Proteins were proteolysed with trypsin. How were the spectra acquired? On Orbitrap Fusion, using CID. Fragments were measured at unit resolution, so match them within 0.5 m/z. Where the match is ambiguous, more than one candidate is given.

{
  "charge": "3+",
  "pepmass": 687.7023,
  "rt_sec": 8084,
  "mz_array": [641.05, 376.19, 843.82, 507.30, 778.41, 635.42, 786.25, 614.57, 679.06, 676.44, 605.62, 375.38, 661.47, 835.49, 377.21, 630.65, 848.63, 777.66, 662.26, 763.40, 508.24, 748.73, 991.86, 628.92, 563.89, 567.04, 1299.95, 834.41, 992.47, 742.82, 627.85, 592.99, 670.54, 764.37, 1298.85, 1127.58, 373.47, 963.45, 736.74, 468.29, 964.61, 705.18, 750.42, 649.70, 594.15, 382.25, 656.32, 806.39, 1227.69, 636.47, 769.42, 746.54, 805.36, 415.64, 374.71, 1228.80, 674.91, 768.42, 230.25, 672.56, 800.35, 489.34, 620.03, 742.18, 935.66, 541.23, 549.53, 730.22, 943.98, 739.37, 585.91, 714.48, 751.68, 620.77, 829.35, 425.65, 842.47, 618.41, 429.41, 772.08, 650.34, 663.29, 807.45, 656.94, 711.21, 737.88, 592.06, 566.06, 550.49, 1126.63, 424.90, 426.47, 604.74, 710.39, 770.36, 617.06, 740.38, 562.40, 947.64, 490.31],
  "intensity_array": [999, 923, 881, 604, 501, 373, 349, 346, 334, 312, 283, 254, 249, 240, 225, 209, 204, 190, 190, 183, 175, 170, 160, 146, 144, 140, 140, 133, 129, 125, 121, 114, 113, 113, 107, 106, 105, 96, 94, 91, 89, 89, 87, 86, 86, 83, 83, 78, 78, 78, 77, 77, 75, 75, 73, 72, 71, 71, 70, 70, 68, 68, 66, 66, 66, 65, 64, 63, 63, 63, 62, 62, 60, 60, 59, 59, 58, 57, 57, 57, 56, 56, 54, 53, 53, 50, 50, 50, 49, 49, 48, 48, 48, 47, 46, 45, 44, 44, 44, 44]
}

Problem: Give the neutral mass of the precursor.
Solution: Taking the proton mass 1.00728 off the m/z and then multiplying by 3 gives 2060.085 Da.

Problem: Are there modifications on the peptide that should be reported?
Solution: Yep: a TMT 6/10/11-plex tag on the N-terminus and a TMT 6/10/11-plex tag on K13.

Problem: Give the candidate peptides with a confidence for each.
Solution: (tmt)-TFALWDYTAQQMK(tmt) (prob. 99%)

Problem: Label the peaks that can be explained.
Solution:
- y1, 376.19
- y1 13C, 377.21
- y4^2, 382.25
- y6^2, 468.29
- y2, 507.30
- y2 13C, 508.24
- b7^2, 563.89
- b8^2, 614.57
- y3, 635.42
- y3 13C, 636.47
- b9-H2O^2, 641.05
- b9^2, 649.70
- y4, 763.40
- y4 13C, 764.37
- y5, 834.41
- b12^2, 843.82
- b5, 848.63
- b6, 963.45
- b7, 1126.63
- b8, 1227.69
- b8 13C, 1228.80

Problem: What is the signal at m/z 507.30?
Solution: It is y2 at m/z 507.30: the last 2 residues (MK), charge 1+.